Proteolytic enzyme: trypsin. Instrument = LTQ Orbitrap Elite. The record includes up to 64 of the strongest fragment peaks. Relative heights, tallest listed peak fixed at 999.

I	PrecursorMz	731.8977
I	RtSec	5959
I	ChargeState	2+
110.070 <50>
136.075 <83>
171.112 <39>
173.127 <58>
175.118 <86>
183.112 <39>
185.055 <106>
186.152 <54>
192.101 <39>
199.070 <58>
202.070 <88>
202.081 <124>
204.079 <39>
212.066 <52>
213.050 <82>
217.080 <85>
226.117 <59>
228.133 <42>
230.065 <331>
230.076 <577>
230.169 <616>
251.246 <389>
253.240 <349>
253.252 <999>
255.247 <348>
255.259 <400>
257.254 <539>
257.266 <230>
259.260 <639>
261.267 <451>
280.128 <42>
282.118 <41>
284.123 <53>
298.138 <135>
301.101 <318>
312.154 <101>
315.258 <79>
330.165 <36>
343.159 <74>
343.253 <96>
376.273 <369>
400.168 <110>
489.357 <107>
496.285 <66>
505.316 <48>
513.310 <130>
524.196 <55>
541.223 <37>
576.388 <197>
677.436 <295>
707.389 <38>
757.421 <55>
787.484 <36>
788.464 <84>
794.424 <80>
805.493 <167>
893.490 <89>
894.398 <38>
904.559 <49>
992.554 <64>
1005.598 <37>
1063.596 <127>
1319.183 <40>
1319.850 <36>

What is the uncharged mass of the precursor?
By the relation M = (m/z − 1.00728) × 2, M is 1461.781 Da.

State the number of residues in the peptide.
Residues: 11.

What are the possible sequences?
DNLDTVQTSLK[+229.1629]
Certainty: 0.99

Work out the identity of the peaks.
376.273 y(1), 489.357 y(2), 576.388 y(3), 677.436 y(4), 805.493 y(5), 904.559 y(6), 230.076 b(2), 343.159 b(3), 787.484 y(5)-H2O, 788.464 y(5)-NH3, 212.066 b(2)-H2O, 213.050 b(2)-NH3, 541.223 b(5)-H2O, 202.081 a(2), 312.154 internal LDT-H2O, 330.165 internal LDT, 230.169 tag ion